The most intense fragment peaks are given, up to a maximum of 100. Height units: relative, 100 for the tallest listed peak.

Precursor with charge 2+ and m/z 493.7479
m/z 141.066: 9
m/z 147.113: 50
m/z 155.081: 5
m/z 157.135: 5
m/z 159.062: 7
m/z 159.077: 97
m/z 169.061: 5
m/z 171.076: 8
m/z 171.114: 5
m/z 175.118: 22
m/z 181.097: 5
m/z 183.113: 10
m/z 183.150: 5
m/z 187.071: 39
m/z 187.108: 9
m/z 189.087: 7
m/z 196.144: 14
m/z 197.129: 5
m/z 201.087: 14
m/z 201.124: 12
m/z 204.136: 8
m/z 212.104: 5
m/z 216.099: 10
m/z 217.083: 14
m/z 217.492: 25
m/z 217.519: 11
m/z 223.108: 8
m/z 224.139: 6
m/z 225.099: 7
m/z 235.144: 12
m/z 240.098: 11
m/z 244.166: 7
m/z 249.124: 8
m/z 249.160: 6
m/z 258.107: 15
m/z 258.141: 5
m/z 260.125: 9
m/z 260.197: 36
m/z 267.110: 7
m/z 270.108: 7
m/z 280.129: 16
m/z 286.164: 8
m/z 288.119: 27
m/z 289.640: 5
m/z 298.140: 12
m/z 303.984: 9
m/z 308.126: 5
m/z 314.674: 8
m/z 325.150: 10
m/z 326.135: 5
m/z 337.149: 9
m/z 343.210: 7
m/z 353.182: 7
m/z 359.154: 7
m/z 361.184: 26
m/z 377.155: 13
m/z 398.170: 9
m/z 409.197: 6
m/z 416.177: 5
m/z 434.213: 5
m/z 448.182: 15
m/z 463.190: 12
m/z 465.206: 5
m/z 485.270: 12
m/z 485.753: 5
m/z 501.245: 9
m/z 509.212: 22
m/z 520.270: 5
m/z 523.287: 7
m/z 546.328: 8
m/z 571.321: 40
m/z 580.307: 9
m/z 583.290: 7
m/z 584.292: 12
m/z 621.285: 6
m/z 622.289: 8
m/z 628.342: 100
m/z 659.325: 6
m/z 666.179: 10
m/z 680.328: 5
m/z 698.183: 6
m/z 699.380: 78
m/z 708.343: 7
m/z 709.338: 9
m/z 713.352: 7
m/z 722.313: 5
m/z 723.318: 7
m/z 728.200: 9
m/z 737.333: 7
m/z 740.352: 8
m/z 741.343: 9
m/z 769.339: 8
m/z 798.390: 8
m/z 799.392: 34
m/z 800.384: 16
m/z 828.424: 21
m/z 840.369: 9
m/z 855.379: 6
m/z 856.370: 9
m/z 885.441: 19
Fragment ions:
628.342	y6
159.077	b2
699.380	y7
571.321	y5
288.119	b3
361.184	y3
175.118	y1
828.424	y8
885.441	y9
258.107	internal GEA
240.098	internal GEA-H2O
260.125	a3
398.170	b5-H2O
141.066	b2-H2O
286.164	y5++
314.674	y6++
359.154	b4
270.108	b3-H2O
416.177	b5
434.213	y9-H2O++
Sequence: TGEAGPLGER [firm, 99%]
Explained intensity: 39% | Cleavages seen: 7 of 9 | Protein's organism: Bos taurus | Observed mass: 985.481 Da

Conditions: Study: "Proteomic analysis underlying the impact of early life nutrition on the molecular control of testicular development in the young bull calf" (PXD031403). The sample material stems from Bos taurus. The sample: material: testes parenchyma. The digestion used trypsin. MS/MS on Q Exactive, fragmentation by HCD.